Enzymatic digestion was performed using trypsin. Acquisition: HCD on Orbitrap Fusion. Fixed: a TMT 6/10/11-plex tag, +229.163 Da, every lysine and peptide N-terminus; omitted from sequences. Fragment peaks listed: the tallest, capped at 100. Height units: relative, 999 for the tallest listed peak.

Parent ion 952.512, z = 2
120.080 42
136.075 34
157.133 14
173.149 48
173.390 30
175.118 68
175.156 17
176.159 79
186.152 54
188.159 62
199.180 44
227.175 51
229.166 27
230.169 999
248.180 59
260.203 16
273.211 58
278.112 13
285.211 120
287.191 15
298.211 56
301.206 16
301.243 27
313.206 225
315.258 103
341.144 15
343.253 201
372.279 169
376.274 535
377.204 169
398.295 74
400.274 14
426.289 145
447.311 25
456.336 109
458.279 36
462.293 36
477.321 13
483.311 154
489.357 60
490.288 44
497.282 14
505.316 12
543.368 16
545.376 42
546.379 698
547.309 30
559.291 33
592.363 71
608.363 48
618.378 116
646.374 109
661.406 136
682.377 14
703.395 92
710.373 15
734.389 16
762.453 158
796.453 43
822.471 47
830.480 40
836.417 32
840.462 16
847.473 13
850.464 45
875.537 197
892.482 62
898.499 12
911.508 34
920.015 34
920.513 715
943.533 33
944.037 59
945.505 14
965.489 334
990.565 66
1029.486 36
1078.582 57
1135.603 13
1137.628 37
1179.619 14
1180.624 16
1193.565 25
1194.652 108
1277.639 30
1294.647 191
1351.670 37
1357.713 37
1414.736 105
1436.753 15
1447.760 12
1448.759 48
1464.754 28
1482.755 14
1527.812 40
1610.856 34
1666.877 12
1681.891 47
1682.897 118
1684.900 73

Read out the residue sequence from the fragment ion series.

The precursor ion (m/z 952.512, charge 2+) has a neutral mass of 1903.009 Da.

y fragments, read from the C-terminus, starting with one water and one proton (19.018):
y1 376.274: +357.256 = K(+229.16)
y2 489.357: +113.083 = L/I
y3 546.379: +57.022 = G
y4 661.406: +115.027 = D
y5 762.453: +101.047 = T
y6 875.537: +113.084 = L/I
y7 990.565: +115.028 = D
y8 1137.628: +147.063 = F
y9 1194.652: +57.024 = G
y10 1357.713: +163.061 = Y
y11 1414.736: +57.023 = G
y12 1527.812: +113.076 = L/I
Step from the final y ion to the whole peptide (MH+): 376.20 = M(+15.99) with the terminal +229.16

b ions, from the N-terminus, starting at a proton (1.007):
b1 377.204: +376.197 = M(+15.99) with the terminal +229.16
b2 490.288: +113.084 = L/I
b3 547.309: +57.021 = G
b4 710.373: +163.064 = Y
b? 1029.486: +319.113 = a gap, not read here

M[+15.9949]IGYGFDITDGLK matches; calculated mass 1903.017 Da. Caveat: nothing in these steps tells L from I.

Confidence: 99%
Identified fragments: 376.274 y1 +K | 489.357 y2 +L | 546.379 y3 +G | 661.406 y4 +D | 762.453 y5 +T | 875.537 y6 +I | 990.565 y7 +D | 1137.628 y8 +F | 1194.652 y9 +G | 1357.713 y10 +Y | 1414.736 y11 +G | 1527.812 y12 +I | 377.204 b1 +M[+15.9949] | 490.288 b2 +I | 547.309 b3 +G | 710.373 b4 +Y | 1029.486 b7 +GFD | 426.289 b2-CH4SO | 483.311 b3-CH4SO | 646.374 b4-CH4SO | 703.395 b5-CH4SO | 850.464 b6-CH4SO | 965.489 b7-CH4SO | 1179.619 b9-CH4SO | 1294.647 b10-CH4SO | 1351.670 b11-CH4SO | 1464.754 b12-CH4SO | 462.293 a2 | 682.377 a4 | 920.513 prec-CH4SO++ | 278.112 internal-GYG | 120.080 imm. F | 136.075 imm. Y | 230.169 cleaved tag | 1180.624 b9-CH4SO 13C